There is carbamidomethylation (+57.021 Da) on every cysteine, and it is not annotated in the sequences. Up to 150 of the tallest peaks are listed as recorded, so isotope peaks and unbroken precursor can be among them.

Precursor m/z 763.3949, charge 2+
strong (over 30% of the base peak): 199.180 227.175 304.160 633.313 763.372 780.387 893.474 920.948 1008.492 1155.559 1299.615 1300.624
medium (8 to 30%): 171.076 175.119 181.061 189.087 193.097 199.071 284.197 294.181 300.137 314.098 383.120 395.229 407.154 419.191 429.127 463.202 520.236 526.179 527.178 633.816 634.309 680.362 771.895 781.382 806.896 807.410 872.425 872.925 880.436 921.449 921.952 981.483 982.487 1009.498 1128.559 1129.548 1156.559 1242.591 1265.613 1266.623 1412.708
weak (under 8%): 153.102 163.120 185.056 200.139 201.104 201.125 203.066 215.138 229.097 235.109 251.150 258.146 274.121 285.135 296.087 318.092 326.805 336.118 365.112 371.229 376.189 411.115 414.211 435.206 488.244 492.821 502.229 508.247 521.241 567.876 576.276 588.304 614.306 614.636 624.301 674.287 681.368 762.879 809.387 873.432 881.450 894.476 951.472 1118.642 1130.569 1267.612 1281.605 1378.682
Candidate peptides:
* LLGSFDIFITDER | 0.99
Chemical formula: C70H108N16O22
Monoisotopic mass: 1524.7824 Da
Share of listed intensity explained: 45%
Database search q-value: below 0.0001
Taxon: Cricetulus griseus
Precursor neutral mass: 1524.775 Da
Residues whose order the peaks leave open: none
Annotated peaks: 175.119 y1, 304.160 y2, 419.191 y3, 520.236 y4, 780.387 y6, 1008.492 y8, 1155.559 y9, 1242.591 y10, 1299.615 y11, 1412.708 y12, 227.175 b2, 284.197 b3, 371.229 b4, 633.313 b6, 893.474 b8, 502.229 y4-H2O, 1281.605 y11-H2O, 199.180 a2, 215.138 internal IT, 235.109 internal SF, 258.146 internal LGS, 407.154 internal GSFD, 521.241 y4 isotope, 894.476 b8 isotope, 1009.498 y8 isotope, 1156.559 y9 isotope, 1300.624 y11 isotope
Looks chimeric with: ESDDPMAYIHFTAEGEVTFK, 3+, precursor 763.01. Ions: 294.181 y2, 395.229 y3, 680.362 y6, 880.436 y8, 981.483 y9, 1128.559 y10, 1265.613 y11

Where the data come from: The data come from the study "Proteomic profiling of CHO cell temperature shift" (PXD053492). The sample was sourced from Cricetulus griseus. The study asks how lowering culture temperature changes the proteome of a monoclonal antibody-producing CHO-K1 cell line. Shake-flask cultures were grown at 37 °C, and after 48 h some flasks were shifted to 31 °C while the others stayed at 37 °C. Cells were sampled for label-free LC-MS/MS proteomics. Conditions of this sample: strain: CHO-K1 (monoclonal antibody producing); material: cells; medium: SFM-II; treatment: 37 °C (no shift). Digestion of the proteins employed trypsin. MS/MS on Orbitrap Eclipse, fragmentation by HCD.